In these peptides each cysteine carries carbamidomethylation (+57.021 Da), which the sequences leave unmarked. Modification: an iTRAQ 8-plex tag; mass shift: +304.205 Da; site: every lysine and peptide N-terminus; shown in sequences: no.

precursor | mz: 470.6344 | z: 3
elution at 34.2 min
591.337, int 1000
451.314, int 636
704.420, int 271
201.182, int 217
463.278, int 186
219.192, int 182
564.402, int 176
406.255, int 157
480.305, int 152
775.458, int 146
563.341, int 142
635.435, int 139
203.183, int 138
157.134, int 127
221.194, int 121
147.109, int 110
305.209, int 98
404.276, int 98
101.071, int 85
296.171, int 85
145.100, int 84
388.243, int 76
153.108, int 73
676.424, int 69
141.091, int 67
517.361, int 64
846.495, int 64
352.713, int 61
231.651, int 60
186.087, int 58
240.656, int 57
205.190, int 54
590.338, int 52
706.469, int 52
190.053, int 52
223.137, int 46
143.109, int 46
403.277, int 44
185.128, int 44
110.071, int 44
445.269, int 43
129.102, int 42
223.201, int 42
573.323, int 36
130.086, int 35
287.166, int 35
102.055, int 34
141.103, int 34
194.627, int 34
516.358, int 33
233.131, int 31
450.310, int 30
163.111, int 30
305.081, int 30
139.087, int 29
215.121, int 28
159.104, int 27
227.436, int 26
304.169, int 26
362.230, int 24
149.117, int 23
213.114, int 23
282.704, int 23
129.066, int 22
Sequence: TGQLAAIK
Est. probability: 0.99
Error: -3.5 ppm; Cleavages seen: 7 of 7; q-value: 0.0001
Assigned peaks: {"451.314": "y1", "564.402": "y2", "282.704": "y2(2+)", "635.435": "y3", "706.469": "y4", "406.255": "b1", "463.278": "b2", "591.337": "b3", "704.420": "b4", "775.458": "b5", "846.495": "b6", "445.269": "b2-18", "573.323": "b3-18", "563.341": "a3", "676.424": "a4", "157.134": "internal-LA-28", "185.128": "internal-LA", "186.087": "internal-GQ", "101.071": "imm. Q", "305.209": "whole tag"}

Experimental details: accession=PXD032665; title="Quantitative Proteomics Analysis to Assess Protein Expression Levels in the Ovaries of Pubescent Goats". Taxonomy: Capra hircus. Recorded for this sample: strain: Anhui white goat; material: ovary; itraq mix: prepubertal and pubertal ovaries. Proteins were subjected to digestion with trypsin. The spectra were recorded on Q Exactive HF.